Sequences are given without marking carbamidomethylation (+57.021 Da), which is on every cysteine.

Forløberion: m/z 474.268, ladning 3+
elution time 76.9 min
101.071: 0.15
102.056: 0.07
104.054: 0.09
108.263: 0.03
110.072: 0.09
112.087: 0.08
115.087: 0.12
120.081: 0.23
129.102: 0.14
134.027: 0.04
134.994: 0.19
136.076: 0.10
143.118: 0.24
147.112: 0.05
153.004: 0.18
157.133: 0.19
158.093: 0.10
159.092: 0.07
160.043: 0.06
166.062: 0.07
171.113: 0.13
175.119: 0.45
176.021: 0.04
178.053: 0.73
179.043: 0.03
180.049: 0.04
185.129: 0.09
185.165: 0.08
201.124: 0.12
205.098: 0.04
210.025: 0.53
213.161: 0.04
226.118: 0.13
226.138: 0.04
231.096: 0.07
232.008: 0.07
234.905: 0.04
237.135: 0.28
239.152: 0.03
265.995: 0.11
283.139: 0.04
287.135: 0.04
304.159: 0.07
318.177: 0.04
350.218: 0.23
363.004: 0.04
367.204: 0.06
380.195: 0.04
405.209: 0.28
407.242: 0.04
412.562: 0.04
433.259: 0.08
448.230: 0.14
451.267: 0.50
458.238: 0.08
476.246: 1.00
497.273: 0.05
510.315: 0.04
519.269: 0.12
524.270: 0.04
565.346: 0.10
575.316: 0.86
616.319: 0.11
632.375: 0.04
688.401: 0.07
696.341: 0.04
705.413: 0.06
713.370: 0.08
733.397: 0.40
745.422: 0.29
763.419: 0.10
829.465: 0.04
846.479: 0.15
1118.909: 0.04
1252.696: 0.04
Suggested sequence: VHITPQGLVATER, very high, 99%
PTMs: none
Elemental formula: C62H105N19O19
Bonds covered: 10 of 12
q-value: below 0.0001
Source protein: Uncharacterized protein (LtaPh_3538400, A0A640KV72)
Location: 31-43
Neutral mass: 1419.782 Da
Residues whose order the peaks leave open: V1-H2, P5-Q6
Marked peaks:
175.12  y1
304.16  y2
405.21  y3
476.25  y4
575.32  y5
688.40  y6
745.42  y7
237.14  b2
350.22  b3
451.27  b4
226.14  b4++
733.40  b7
367.20  b7++
846.48  b8
158.09  y1-NH3
287.14  y2-NH3
458.24  y4-H2O
433.26  b4-H2O
829.47  b8-NH3
143.12  GL-CO internal
171.11  GL internal
185.17  LV-CO internal
213.16  LV internal
226.12  PQ internal
231.10  TE internal
283.14  PQG internal
101.07  immonium Q
102.06  immonium E
110.07  immonium H
112.09  immonium R-NH3

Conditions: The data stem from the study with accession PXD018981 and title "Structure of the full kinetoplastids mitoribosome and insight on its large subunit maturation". Organisms in this study: Leishmania tarentolae and Trypanosoma cruzi cruzi. The proteins had been digested by trypsin. Recorded with HCD fragmentation (instrument: Q Exactive).